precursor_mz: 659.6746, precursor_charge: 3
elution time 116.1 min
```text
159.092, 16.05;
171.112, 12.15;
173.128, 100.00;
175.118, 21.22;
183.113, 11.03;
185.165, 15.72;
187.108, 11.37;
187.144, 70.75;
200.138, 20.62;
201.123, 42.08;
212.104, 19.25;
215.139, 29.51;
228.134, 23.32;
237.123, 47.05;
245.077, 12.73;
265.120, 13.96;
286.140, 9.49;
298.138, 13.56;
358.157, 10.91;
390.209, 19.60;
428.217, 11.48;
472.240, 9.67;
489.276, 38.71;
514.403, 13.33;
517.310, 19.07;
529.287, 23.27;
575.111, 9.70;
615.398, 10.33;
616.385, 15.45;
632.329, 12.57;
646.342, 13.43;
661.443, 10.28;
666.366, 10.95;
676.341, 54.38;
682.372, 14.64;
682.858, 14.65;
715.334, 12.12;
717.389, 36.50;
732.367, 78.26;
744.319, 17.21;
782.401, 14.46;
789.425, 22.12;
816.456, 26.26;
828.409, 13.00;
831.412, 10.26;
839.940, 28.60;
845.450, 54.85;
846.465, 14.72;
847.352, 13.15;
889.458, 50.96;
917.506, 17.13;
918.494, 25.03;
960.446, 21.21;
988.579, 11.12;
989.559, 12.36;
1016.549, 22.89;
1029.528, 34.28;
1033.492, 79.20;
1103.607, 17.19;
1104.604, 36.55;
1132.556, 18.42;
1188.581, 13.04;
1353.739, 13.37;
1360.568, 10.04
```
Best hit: RGDVTFLEDVLNEVQSR
Probability correct: 0.90
Formula: C84H137N25O30; Calculated mass: 1975.9963 Da; Precursor mass error: +2.9 ppm; Share of listed intensity explained: 29%; Backbone bonds with an ion: 8 of 16; Protein match: Probable arginine--tRNA ligase, mitochondrial (Rars2, A0A8C2MVU1); Position in protein: 387-403; Protein's organism: Cricetulus griseus; Order not fixed by the main ion series: R1-F6, E8-D9, N12-E13, Q15-S16
Fragment matches:
```text
159.092, 16.05 <?>;
171.112, 12.15 <?>;
173.128, 100.00 <?>;
175.118, 21.22 <y1>;
183.113, 11.03 <?>;
185.165, 15.72 <?>;
187.108, 11.37 <?>;
187.144, 70.75 <?>;
200.138, 20.62 <?>;
201.123, 42.08 <?>;
212.104, 19.25 <?>;
215.139, 29.51 <?>;
228.134, 23.32 <?>;
237.123, 47.05 <?>;
245.077, 12.73 <?>;
265.120, 13.96 <?>;
286.140, 9.49 <?>;
298.138, 13.56 <?>;
358.157, 10.91 <int. LED>;
390.209, 19.60 <y3>;
428.217, 11.48 <?>;
472.240, 9.67 <?>;
489.276, 38.71 <y4>;
514.403, 13.33 <?>;
517.310, 19.07 <?>;
529.287, 23.27 <?>;
575.111, 9.70 <?>;
615.398, 10.33 <?>;
616.385, 15.45 <?>;
632.329, 12.57 <?>;
646.342, 13.43 <?>;
661.443, 10.28 <?>;
666.366, 10.95 <?>;
676.341, 54.38 <b6>;
682.372, 14.64 <?>;
682.858, 14.65 <?>;
715.334, 12.12 <y6-NH3>;
717.389, 36.50 <?>;
732.367, 78.26 <y6>;
744.319, 17.21 <?>;
782.401, 14.46 <?>;
789.425, 22.12 <b7>;
816.456, 26.26 <?>;
828.409, 13.00 <y7-NH3>;
831.412, 10.26 <?>;
839.940, 28.60 <?>;
845.450, 54.85 <y7>;
846.465, 14.72 <?>;
847.352, 13.15 <?>;
889.458, 50.96 <?>;
917.506, 17.13 <?>;
918.494, 25.03 <?>;
960.446, 21.21 <?>;
988.579, 11.12 <?>;
989.559, 12.36 <?>;
1016.549, 22.89 <?>;
1029.528, 34.28 <?>;
1033.492, 79.20 <b9>;
1103.607, 17.19 <?>;
1104.604, 36.55 <?>;
1132.556, 18.42 <b10>;
1188.581, 13.04 <y10>;
1353.739, 13.37 <?>;
1360.568, 10.04 <?>
```

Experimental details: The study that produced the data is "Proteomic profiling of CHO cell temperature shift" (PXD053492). The origin of the sample is Cricetulus griseus. The sample: strain: CHO-K1 (monoclonal antibody producing); material: cells; medium: SFM-II; treatment: temperature shift to 31 °C. Protease for the digest: trypsin. The instrument in this experiment was Orbitrap Eclipse; ions were fragmented by HCD.